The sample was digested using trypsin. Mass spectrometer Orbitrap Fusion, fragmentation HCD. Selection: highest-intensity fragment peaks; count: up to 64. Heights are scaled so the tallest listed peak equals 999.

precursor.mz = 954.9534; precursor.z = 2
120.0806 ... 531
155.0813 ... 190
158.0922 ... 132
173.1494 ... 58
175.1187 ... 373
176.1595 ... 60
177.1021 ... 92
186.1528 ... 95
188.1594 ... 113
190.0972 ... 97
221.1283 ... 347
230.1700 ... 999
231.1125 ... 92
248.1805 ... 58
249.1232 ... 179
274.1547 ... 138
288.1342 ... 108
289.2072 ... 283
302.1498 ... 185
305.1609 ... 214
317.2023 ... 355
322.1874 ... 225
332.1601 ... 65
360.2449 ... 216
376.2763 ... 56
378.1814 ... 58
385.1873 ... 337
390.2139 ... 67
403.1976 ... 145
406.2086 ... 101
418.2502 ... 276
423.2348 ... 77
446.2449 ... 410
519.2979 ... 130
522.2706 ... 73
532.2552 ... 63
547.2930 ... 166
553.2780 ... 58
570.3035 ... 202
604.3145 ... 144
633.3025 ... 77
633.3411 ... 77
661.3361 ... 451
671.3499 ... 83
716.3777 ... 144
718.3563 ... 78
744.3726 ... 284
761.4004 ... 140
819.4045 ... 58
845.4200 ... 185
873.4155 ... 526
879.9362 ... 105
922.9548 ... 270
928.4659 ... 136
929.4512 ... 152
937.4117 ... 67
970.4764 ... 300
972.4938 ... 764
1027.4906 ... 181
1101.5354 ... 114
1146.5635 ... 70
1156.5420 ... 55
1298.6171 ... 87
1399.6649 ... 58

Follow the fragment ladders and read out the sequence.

The precursor m/z of 954.9534 at charge 2+ translates to a neutral mass of 1907.892 Da.

The y-ion series, read from the C-terminus, with a start of 19.018 (water plus a proton):
y1 175.1187: +156.1009 = R
y2 322.1874: +147.0687 = F
y3 423.2348: +101.0474 = T
y4 570.3035: +147.0687 = F
y5 671.3499: +101.0464 = T
y? 972.4938: +301.1439 = an unassigned stretch
y? 1101.5354: +129.0416 = E
Spacing between the final y ion and MH+: 807.36 = an unassigned stretch

The b ladder begins at 1.007 (a proton) and is read from the N-terminus:
b1 317.2023: +316.1950 = S with the terminal +229.16
b2 446.2449: +129.0426 = E
b3 547.2930: +101.0481 = T
b4 604.3145: +57.0215 = G
b5 661.3361: +57.0216 = G
b7 937.4117: +276.0756 = maybe E + M(+15.99); order not shown

Given the precursor mass, the b ion at 661.3361 and the y ion at 1101.5354 break bonds that are 147.04 apart: M(+15.99)

So far the sequence reads [+229.1629]-SETGGM[+15.9949]E[gap 301.1439]TFTFR, with masses in place of the unread parts.

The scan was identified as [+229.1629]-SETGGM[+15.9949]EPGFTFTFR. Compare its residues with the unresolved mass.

PGF weighs 301.143, for the gap of 301.1439.
The whole peptide comes to 1907.893 Da, against 1907.892 measured.

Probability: 0.99
Identified fragments:
120.0806	immonium F
155.0813	int PG
158.0922	y1-17
175.1187	y1
221.1283	int FT-28
230.1700	intact tag
231.1125	int FT-18
249.1232	int FT
289.2072	a1
302.1498	int PGF
305.1609	y2-17
317.2023	b1
322.1874	y2
403.1976	int PGFT
406.2086	y3-17
418.2502	a2
423.2348	y3
446.2449	b2
519.2979	a3
547.2930	b3
553.2780	y4-17
570.3035	y4
604.3145	b4
633.3411	a5
661.3361	b5
671.3499	y5
744.3726	b6-64
873.4155	b7-64
922.9548	prec-64^2+
937.4117	b7
972.4938	y8
1027.4906	b9-64
1101.5354	y9
1298.6171	y12-64
1399.6649	y13-64